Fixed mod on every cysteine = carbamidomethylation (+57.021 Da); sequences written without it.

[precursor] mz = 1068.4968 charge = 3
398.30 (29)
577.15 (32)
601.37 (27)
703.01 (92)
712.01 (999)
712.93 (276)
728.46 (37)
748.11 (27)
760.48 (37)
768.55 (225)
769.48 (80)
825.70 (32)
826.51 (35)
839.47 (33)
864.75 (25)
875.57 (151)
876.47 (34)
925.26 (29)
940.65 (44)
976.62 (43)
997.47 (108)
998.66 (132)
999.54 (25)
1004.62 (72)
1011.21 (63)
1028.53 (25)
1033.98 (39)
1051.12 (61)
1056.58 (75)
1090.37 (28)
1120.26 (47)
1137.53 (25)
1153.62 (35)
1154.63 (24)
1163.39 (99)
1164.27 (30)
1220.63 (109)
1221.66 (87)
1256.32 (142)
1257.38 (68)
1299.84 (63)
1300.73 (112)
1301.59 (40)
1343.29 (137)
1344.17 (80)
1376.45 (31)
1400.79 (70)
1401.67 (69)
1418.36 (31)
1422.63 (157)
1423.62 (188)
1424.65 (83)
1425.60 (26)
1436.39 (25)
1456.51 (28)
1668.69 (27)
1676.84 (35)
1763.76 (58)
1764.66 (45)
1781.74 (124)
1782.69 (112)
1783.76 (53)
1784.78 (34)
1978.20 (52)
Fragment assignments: 601.37 = y5; 712.01 = y14(2+); 768.55 = y15(2+); 875.57 = y17(2+); 925.26 = y18(2+); 940.65 = y8; 997.47 = y9; 1153.62 = y11; 1154.63 = y11 13C; 1163.39 = y22(2+); 1220.63 = y23(2+); 1256.32 = y24(2+); 1299.84 = y25(2+); 1343.29 = y26(2+); 1400.79 = y27(2+); 1422.63 = y14; 1668.69 = b16; 1763.76 = b17-H2O; 1764.66 = b17-H2O 13C; 1781.74 = b17; 1782.69 = b17 13C
First choice: SSTQDSSADSCQTVTLIPGDGVGPELMHSVK [99%]
Modified residues: only the fixed ones
Chemical formula: C131H215N37O52S2
Calculated mass: 3202.4758 Da
Peptide ends: one end was not made by the enzyme

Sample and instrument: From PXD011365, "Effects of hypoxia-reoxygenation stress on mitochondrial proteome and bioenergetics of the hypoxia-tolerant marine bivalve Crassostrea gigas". Origin (species): Magallana gigas. Experimental condition: material: gill mitochondria; extract: phosphoprotein-enriched mitochondrial proteins. Proteins were digested with trypsin. Method used for fragmentation: CID. The fragment scans are low resolution (about ±0.5 m/z).